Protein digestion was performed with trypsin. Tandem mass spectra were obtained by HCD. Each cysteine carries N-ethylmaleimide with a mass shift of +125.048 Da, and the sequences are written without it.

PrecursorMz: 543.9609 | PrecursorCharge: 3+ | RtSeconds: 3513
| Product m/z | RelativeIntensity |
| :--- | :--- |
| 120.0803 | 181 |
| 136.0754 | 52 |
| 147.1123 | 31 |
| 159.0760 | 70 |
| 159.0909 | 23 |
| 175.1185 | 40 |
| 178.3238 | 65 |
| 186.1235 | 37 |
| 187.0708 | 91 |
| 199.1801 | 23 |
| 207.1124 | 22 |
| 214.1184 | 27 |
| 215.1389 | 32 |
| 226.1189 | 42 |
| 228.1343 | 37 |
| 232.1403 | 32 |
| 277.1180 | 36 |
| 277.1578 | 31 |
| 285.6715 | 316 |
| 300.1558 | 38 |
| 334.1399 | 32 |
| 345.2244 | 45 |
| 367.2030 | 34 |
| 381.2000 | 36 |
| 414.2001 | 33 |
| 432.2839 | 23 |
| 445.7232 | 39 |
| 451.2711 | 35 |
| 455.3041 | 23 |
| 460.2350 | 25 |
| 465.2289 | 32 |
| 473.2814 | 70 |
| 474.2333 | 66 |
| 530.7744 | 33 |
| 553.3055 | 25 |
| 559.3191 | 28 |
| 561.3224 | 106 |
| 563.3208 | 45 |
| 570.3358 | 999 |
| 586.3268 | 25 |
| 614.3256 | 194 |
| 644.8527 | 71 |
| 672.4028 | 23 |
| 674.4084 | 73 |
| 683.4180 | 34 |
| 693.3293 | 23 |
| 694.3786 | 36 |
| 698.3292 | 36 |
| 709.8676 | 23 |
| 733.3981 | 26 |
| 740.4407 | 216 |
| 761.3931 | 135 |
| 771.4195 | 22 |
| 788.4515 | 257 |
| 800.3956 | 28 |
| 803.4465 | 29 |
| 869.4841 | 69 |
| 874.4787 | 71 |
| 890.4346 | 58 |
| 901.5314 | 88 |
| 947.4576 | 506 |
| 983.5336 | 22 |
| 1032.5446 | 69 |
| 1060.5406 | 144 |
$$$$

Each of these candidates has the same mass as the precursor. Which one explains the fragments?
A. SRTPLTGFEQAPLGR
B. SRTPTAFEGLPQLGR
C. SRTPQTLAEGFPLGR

SRTPTAFEGLPQLGR, option B. The b and y ion matches total 3 for A, 18 for B and 3 for C.

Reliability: firm
Explained peaks: 120.0803 (imm(F)) | 159.0760 (int. EG-CO) | 175.1185 (y1) | 187.0708 (int. EG) | 226.1189 (int. PQ) | 232.1403 (y2) | 277.1180 (int. FE) | 277.1578 (y5-NH3++) | 285.6715 (y5++) | 300.1558 (int. TPT) | 334.1399 (int. FEG) | 345.2244 (y3) | 381.2000 (b7++) | 445.7232 (b8++) | 465.2289 (b9-H2O++) | 473.2814 (y4) | 474.2333 (b9++) | 530.7744 (b10++) | 553.3055 (y5-NH3) | 570.3358 (y5) | 586.3268 (a6) | 614.3256 (b6) | 683.4180 (y6) | 733.3981 (a7) | 740.4407 (y7) | 761.3931 (b7) | 869.4841 (y8) | 890.4346 (b8) | 947.4576 (b9) | 1032.5446 (a10) | 1060.5406 (b10)